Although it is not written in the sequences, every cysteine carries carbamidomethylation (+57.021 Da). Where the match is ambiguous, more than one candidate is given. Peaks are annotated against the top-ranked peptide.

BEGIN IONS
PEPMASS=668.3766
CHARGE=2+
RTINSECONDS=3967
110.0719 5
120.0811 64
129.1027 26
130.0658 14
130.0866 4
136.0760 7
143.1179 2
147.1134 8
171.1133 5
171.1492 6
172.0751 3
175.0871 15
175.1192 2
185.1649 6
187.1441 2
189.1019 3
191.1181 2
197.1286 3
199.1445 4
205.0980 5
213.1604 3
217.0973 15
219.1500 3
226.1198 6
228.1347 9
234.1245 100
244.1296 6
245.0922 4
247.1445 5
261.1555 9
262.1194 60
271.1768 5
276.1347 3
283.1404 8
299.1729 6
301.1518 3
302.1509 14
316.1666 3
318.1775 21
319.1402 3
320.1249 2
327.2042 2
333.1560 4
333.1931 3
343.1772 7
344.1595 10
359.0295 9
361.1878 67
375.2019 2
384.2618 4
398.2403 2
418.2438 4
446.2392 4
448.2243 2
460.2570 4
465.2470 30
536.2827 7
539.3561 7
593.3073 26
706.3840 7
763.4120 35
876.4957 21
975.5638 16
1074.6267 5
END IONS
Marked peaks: 147.1134 is y1, 261.1555 is y2, 318.1775 is y3, 465.2470 is y4, 536.2827 is y5, 593.3073 is y6, 706.3840 is y7, 763.4120 is y8, 876.4957 is y9, 975.5638 is y10, 1074.6267 is y11, 262.1194 is b2, 361.1878 is b3, 460.2570 is b4, 129.1027 is y1-18, 130.0866 is y1-17, 244.1296 is y2-17, 301.1518 is y3-17, 448.2243 is y4-17, 245.0922 is b2-17, 343.1772 is b3-18, 344.1595 is b3-17, 234.1245 is a2, 333.1931 is a3, 143.1179 is int. IG-28, 171.1133 is int. IG, 171.1492 is int. VV-28, 185.1649 is int. VI-28, 199.1445 is int. VV, 205.0980 is int. FG, 213.1604 is int. VI, 219.1500 is int. FV-28, 228.1347 is int. GLG, 247.1445 is int. FV, 276.1347 is int. GAF, 299.1729 is int. GLGA, 319.1402 is int. FGN, 333.1560 is int. GAFG, 120.0811 is imm(F)
Assignment: NFVVIGLGAFGNK - 0.99
Chemical formula: C63H98N16O16 | Explained intensity: 81% | Bonds covered: 11 of 12 | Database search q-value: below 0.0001 | Protein: TrkA N-terminal domain protein (FUT82_11410, A0A0B7GW98)

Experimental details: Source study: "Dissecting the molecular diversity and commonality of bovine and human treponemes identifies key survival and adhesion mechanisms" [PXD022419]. Conditions of this sample: material: cell pellet. Proteins were cut into peptides with trypsin. Which instrument? Q Exactive.